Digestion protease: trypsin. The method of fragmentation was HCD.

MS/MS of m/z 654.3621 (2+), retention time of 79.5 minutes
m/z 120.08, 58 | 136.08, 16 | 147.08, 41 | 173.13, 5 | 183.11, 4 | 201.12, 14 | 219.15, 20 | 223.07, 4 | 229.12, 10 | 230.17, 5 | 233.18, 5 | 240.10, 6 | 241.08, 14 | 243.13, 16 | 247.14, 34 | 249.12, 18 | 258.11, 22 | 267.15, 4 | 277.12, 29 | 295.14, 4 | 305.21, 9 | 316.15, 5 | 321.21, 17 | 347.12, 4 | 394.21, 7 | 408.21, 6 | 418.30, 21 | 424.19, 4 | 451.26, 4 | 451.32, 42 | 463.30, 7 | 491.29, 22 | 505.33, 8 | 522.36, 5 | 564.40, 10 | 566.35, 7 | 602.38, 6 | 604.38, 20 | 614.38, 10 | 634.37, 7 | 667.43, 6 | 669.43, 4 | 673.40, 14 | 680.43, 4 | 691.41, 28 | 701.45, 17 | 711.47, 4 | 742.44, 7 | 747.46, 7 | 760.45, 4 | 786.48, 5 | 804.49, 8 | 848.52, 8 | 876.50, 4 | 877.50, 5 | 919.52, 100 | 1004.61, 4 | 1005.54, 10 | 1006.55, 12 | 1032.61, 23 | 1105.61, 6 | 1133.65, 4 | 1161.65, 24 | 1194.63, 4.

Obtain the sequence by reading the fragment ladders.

The neutral mass calculated from the precursor m/z 654.3621 and charge 2+ is 1306.710 Da.

Series: b; read from: N-terminus; start: a proton (1.007):
b1 491.29: +490.28 = W with the terminal +304.21
b2 604.38: +113.09 = L/I
b3 691.41: +87.03 = S
b4 804.49: +113.08 = L/I
b5 919.52: +115.03 = D
b6 1032.61: +113.09 = L/I
b7 1161.65: +129.04 = E
From the end of the b ladder to the whole peptide (MH+, less water): 128.06 = Q

The matched peptide reads [TMTpro]-WLSLDLEQ and has a calculated mass of 1306.709 Da. The mass differences alone cannot distinguish L from I.

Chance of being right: 99%
Annotated peaks: 147.08 [y1]; 491.29 [b1]; 604.38 [b2]; 691.41 [b3]; 804.49 [b4]; 919.52 [b5]; 1032.61 [b6]; 1161.65 [b7]; 258.11 [y2-H2O]; 673.40 [b3-H2O]; 786.48 [b4-H2O]; 463.30 [a1]; 1004.61 [a6]; 1133.65 [a7]; 316.15 [internal SLD]; 305.21 [intact tag]